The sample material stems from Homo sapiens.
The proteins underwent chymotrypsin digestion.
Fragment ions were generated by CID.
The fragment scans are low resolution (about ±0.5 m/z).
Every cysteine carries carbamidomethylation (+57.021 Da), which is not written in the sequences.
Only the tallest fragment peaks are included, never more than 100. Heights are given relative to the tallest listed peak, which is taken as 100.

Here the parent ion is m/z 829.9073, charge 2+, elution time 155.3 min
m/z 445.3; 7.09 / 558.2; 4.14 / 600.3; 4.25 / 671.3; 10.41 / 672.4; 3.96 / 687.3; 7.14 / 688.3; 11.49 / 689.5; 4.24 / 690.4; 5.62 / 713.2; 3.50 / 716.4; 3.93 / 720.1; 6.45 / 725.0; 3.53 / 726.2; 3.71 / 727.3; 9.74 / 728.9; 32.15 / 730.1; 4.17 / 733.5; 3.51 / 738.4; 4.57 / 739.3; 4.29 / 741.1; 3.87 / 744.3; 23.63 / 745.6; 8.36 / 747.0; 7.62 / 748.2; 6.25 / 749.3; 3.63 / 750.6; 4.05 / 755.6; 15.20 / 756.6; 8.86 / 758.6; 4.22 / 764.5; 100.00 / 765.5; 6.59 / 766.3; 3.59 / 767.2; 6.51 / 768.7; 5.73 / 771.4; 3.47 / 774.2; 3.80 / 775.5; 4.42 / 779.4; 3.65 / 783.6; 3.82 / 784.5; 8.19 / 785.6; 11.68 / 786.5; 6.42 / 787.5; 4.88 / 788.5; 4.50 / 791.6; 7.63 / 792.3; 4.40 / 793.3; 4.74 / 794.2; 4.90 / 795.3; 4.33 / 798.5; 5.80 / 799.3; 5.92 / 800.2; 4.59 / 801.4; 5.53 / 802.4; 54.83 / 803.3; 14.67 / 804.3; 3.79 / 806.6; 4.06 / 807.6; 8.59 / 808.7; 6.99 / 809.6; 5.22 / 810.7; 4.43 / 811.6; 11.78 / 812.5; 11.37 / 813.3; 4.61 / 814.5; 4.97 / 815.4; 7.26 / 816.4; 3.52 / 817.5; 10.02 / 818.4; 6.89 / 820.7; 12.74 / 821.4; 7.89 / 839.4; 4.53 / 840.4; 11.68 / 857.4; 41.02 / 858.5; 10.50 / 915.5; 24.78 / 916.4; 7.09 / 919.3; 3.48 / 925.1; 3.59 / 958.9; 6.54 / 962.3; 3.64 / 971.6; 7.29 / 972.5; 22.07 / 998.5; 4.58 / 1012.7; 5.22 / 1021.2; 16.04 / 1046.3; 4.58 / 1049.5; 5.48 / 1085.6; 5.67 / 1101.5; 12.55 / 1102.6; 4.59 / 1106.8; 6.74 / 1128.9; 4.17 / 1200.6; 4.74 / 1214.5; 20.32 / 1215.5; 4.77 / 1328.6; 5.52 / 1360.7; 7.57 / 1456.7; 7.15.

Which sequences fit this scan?
NALCDGLIDELNQAL (prob. 99%)

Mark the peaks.
445.3: y4; 558.2: y5; 687.3: y6; 716.4: a7; 727.3: b7-NH3; 744.3: b7; 784.5: y7-H2O; 802.4: y7; 803.3: y7+i; 820.7: parent-H2O²⁺; 839.4: b8-H2O; 840.4: b8-NH3; 857.4: b8; 858.5: b8+i; 915.5: y8; 916.4: y8+i; 972.5: b9; 1085.6: y10; 1101.5: b10; 1102.6: b10+i; 1200.6: y11; 1214.5: b11; 1215.5: b11+i; 1328.6: b12; 1360.7: y12

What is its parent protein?
Enoyl-CoA hydratase, mitochondrial (ECHS1, P30084), residues 59 to 73.

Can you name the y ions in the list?
y4, y5, y6, y7, y8, y10, y11 and y12.